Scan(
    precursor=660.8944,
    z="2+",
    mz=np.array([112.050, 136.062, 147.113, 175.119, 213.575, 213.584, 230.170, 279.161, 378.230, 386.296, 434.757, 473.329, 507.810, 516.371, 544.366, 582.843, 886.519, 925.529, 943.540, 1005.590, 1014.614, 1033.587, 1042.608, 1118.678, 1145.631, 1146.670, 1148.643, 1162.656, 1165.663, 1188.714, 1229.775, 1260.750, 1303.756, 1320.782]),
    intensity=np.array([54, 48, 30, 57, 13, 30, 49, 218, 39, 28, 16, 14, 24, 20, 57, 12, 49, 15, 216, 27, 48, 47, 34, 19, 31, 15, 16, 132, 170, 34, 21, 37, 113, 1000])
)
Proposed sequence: [TMT6plex]-K[TMT6plex]SAQC[Carbamidomethyl]LR (high)
Modifications: a TMT 6/10/11-plex tag on the N-terminus, a TMT 6/10/11-plex tag on K1 and carbamidomethylation on C5
Monoisotopic mass: 1319.7749 Da
Intensity explained: 44%
Backbone bonds with an ion: 2 of 6
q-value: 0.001
Protein: Antileukoproteinase (SLPI, P03973)
Position in protein: 39-45
Organism: Homo sapiens
Residues whose order the peaks leave open: K1-C5
Peak annotations: y1 at 175.119; b5 at 1033.587; b6 at 1146.670; a5 at 1005.590; a6 at 1118.678; precursor at 1320.782; intact tag at 230.170

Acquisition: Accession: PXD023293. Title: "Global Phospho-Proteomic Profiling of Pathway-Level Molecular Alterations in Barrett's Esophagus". Source organism: Homo sapiens. Sample conditions: material: esophageal biopsy; multiplexed: Barrett's esophagus, paired adjacent normal and non-Barrett's control biopsies. Proteins were subjected to digestion with trypsin. Recorded on Q Exactive HF-X. Charge deconvolution was applied to those fragments whose charge was readable.